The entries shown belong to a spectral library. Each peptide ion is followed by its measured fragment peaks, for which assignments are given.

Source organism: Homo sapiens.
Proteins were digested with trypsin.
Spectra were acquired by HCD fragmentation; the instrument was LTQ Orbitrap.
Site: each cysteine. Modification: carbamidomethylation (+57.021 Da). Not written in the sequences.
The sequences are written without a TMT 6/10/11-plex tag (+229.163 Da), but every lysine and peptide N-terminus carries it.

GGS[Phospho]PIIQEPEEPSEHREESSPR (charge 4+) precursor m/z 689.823
101.071 32 imm(Q)
136.061 119
173.505 40
175.118 42 y1
199.107 66 internal EP-CO
227.102 93 internal EP
230.113 41 internal QE-CO
230.170 50 intact tag
240.097 54 internal QE-H2O
241.082 58
241.649 315
255.145 39 y2-NH3
258.108 104 internal QE
272.171 34 y2
298.191 448
330.059 95
347.180 144
356.144 90 internal EPE
361.178 39
371.190 33 internal IQE
376.275 53
413.234 338 b3-H3PO4
446.235 80 y4
466.296 52
473.327 35
499.243 121 y8++
510.287 77 b4-H3PO4
511.210 93 b3
555.918 85 y14+++
595.374 116
613.386 40
623.370 210 b5-H3PO4
641.383 46
647.298 51 y11-NH3++
651.349 36
655.806 487 y11++
658.327 33
693.352 182 a5
704.319 35 y6
708.459 51
711.322 42 y12-H2O++
720.328 195 y12++
721.346 465 b5
728.448 66
736.453 85 b6-H3PO4
775.842 33 y13-H2O++
784.848 104 y13++
806.434 40
824.369 40 y14-H2O++
824.864 75 y14-NH3++
833.374 999 y14++
834.367 347
834.450 30
835.446 40
864.511 34 b7-H3PO4
888.890 97 y15-H2O++
897.895 196 y15++
944.406 43
952.925 41 y16-H2O++
953.414 162 y16-NH3++
961.925 135 y16++
993.555 40 b8-H3PO4
1018.466 64 y17++
1293.571 33 y11-NH3
Match confidence: near certain, 99%

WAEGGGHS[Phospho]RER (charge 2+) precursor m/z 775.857
173.149 12
175.119 54 y1
230.170 69 intact tag
286.151 10 y2-H2O
304.161 14 y2
388.255 22 a1
416.249 41 b1
487.288 23 b2
494.247 17
495.230 54
512.257 39
529.284 22 y4-H3PO4
584.296 11
616.329 58 b3
625.814 17
639.812 35 b10-H3PO4++
648.316 20
648.817 137
649.811 11
688.340 13
696.851 103
704.359 13
705.354 15
705.857 274
709.349 25
709.844 29
717.862 99
718.356 346
726.367 48
726.868 999 parent-H3PO4++
735.872 46
787.395 19 b6
795.386 10
820.383 11
837.405 33 y8-H3PO4
896.455 12 a7
924.450 26 b7
941.478 51
966.447 11 y9-H3PO4
993.473 13 b8-H3PO4
995.464 12
1037.487 20 y10-H3PO4
1250.622 11
1253.579 12
1278.604 27
1280.585 11
1295.602 25
1298.610 18
Match confidence: near certain, 99%

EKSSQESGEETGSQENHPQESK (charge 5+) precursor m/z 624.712
102.055 406 imm(E)
110.071 252 imm(H)
112.050 88
173.511 173
175.118 169
187.071 211
187.107 220
215.102 85
226.118 93
230.170 480 intact tag
245.076 144
373.222 305
376.274 494 y1
405.235 175
409.233 290 y5++
433.296 152
445.770 165 b4++
463.305 298 y2
473.327 286
490.319 189
495.803 146
501.739 224
505.315 154
509.799 402 b5++
526.810 823
534.783 142 y7++
535.816 256
559.971 323
560.317 235
563.290 183
567.297 194
570.248 209
574.321 614 b6++
575.798 880
577.294 553
592.348 197 y3
592.661 201
593.339 191
599.303 164 y8++
604.706 192
605.107 156
607.350 249
616.845 627
617.836 620 b7++
619.292 191
619.359 198
637.344 85 b8-H2O++
646.346 515 b8++
647.398 380
648.390 149
654.826 163 y9-NH3++
671.355 87
696.873 149
699.920 331
706.851 207 y10++
710.868 867 b9++
735.361 442 y11++
742.394 147
745.440 403
764.902 162
775.386 291 b10++
785.883 203 y12++
786.382 240 y12++ isotope
817.462 999 y5
Match confidence: near certain, 99%